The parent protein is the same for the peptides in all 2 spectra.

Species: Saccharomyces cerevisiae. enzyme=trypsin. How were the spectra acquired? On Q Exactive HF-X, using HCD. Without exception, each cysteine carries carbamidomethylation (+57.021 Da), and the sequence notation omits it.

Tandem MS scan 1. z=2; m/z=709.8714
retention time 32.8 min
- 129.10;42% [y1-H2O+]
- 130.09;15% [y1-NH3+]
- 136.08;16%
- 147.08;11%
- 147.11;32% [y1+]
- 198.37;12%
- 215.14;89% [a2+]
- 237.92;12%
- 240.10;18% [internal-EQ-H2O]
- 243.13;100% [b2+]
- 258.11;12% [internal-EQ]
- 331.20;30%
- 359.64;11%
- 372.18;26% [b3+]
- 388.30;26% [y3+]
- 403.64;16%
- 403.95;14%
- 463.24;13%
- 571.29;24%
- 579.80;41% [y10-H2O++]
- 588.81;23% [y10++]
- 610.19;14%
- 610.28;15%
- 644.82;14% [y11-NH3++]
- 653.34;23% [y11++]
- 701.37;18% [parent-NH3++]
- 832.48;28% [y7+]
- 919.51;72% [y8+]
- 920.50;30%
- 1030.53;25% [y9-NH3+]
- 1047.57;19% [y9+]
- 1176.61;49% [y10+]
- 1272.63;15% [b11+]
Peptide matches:
1) LEEQSSEIDKLK 99%

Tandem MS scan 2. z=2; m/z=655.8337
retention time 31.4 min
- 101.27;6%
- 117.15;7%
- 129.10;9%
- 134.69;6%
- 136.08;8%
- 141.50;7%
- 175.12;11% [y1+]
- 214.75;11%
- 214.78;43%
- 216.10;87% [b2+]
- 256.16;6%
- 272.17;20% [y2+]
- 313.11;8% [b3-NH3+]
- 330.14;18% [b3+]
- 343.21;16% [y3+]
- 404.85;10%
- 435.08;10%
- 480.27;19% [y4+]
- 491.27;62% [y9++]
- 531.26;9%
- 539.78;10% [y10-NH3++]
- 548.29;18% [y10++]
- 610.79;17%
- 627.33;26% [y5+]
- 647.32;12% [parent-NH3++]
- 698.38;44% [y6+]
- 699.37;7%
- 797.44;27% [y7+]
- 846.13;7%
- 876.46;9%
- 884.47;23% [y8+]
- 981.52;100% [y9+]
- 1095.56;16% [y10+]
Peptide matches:
1) TNNPSVAFHAPR 99%

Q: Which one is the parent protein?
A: Acetyl-coenzyme A synthetase 1 (ACS1, Q01574).

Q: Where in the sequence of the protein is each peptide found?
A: LEEQSSEIDKLK (11-22), TNNPSVAFHAPR (278-289).

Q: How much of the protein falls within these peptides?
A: Coverage by residue: 24 of 713 (3%).